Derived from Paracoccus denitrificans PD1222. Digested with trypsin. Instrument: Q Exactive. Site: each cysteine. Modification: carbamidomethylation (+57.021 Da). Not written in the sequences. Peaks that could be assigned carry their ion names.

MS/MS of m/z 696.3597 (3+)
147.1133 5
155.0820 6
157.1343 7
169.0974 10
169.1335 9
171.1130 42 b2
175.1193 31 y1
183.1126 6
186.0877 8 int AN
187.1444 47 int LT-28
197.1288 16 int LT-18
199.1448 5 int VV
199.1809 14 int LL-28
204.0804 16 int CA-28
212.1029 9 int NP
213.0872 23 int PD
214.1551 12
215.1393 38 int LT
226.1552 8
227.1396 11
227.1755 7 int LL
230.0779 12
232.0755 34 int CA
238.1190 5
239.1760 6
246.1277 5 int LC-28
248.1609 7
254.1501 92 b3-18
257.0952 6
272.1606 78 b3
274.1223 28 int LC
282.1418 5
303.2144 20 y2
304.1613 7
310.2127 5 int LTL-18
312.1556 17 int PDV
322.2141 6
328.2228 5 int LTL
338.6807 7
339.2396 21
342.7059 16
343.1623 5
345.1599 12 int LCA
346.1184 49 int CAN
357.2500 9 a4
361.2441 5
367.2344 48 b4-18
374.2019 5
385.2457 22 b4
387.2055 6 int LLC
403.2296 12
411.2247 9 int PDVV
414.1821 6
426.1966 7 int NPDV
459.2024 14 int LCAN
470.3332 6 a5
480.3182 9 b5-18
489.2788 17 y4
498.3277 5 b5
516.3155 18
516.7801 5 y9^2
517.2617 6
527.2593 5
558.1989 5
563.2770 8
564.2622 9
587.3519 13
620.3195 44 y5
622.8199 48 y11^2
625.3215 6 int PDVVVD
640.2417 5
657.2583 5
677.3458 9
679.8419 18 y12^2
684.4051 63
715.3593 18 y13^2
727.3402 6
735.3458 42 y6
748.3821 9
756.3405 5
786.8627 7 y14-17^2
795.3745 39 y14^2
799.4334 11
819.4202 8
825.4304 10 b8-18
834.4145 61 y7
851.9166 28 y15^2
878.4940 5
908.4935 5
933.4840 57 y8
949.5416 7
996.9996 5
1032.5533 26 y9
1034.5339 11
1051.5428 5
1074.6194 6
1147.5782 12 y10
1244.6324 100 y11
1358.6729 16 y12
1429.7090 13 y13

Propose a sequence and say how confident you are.
GLTLLCANPDVVVDMGEKR
ID confidence: firm, 99%

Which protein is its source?
HAD-superfamily subfamily IIA hydrolase like protein (Pden_3660, A1B883), residues 163 to 181.

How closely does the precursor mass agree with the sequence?
Expected m/z 696.3590; deviation +1.0 ppm.